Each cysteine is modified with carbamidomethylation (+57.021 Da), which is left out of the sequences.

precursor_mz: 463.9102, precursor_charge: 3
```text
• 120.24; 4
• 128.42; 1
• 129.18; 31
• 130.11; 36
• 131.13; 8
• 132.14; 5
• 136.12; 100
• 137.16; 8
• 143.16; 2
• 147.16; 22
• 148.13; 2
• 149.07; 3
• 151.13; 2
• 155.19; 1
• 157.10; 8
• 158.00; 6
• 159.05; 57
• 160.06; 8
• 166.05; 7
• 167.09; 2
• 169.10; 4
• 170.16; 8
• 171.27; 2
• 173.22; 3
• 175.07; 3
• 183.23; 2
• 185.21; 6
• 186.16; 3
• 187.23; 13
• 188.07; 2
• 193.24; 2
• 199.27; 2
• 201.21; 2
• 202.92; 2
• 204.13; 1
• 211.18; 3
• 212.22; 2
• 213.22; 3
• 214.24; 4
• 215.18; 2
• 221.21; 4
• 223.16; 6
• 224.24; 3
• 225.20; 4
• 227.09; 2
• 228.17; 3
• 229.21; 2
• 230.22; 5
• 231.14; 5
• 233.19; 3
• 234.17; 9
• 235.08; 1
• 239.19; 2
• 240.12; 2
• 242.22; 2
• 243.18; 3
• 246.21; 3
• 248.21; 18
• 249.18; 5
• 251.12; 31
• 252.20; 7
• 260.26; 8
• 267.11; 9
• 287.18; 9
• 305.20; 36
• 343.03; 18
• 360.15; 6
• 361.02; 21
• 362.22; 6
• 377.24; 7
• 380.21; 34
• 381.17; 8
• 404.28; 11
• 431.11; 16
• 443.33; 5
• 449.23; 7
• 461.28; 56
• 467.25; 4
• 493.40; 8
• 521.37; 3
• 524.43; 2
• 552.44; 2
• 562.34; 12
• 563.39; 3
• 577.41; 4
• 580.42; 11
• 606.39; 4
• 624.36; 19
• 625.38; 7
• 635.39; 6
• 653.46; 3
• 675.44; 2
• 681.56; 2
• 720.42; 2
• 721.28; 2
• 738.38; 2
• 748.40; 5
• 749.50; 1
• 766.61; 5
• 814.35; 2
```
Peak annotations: 136.12 (imm(Y)); 159.05 (imm(W)); 461.28 (y5); 305.20 (y3); 130.11 (y1-NH3); 129.18 (y1-H2O); 251.12 (b2); 147.16 (y1); 624.36 (y6); 248.21 (y2); 562.34 (b5-H2O); 404.28 (y4); 580.42 (b5); 287.18 (y3-H2O); 234.17 (b2-NH3); 493.40 (b4); 625.38 (y6 isotope); 449.23 (y8++); 223.16 (a2); 443.33 (y5-H2O); 230.22 (y2-H2O); 563.39 (b5-H2O isotope); 233.19 (b2-H2O)
Sequences that fit: {"LHE(me)VSWYGVGTK": "35%"}
Neutral mass: 1388.709 Da

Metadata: Organism of origin: Flavobacterium sp. 316. The sample: strain: DSM2064 (UW101); treatment: phosphate replete; dose: 1.4 mM KH2PO4; medium: Minimal A medium with glucose. Protein digestion was performed with trypsin. MS instrument: Orbitrap Fusion ETD. Fragment tolerance: 0.5 m/z.